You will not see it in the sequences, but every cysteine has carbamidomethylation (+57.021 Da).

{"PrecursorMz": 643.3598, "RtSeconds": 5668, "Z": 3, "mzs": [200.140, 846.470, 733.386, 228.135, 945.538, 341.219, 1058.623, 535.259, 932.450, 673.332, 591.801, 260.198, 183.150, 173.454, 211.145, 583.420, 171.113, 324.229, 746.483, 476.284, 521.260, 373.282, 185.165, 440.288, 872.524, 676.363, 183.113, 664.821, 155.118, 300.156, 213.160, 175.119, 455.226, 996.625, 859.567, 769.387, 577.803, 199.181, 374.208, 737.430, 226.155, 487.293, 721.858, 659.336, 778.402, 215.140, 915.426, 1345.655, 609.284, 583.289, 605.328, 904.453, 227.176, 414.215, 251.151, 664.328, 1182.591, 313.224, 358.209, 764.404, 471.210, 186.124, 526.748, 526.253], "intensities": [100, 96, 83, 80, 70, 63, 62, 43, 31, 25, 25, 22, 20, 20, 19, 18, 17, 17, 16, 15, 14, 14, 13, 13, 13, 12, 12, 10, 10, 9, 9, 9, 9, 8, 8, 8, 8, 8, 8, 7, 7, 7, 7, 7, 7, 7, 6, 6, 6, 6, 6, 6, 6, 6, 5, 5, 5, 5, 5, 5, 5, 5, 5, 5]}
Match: KPNN(+0.98)LNSYHLYPILLK (0.70); else KPN(+0.98)NLNSYHLYPILLK (0.25)
The peaks do not settle the modification site.
Protein match: UDP-4-keto-6-deoxy-N-acetylglucosamine 4-aminotransferase (pseC, D5RFF7) | Protein positions: 302-317 | Protein's organism: Fusobacterium nucleatum | Observed mass: 1927.058 Da
Annotated peaks under the best match:
b2 226.16
y2 260.20
PIL internal 324.23
y3 373.28
LYP internal 374.21
YHL internal 414.22
b4 455.23
LYPI internal 487.29
b9-H2O++ 526.25
b9-NH3++ 526.75
b9++ 535.26
b10-NH3++ 583.29
y5 583.42
b10++ 591.80
b11-H2O++ 664.33
b11-NH3++ 664.82
b11++ 673.33
b12++ 721.86
y12++ 737.43
y6 746.48
b7 769.39
b13++ 778.40
y7 859.57
a8 904.45
b8-NH3 915.43
b8 932.45
y8 996.63
b10 1182.59
b11 1345.66

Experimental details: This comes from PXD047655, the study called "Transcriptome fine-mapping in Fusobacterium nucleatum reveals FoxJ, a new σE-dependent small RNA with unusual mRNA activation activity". The specimen is from Fusobacterium nucleatum subsp. nucleatum ATCC 23726. Sample details: strain: ATCC 23726; material: cells; genome: NZ_CP028109.1. The peptides result from digestion with trypsin. The fragmentation method was HCD, and the measurements were made on Orbitrap Fusion.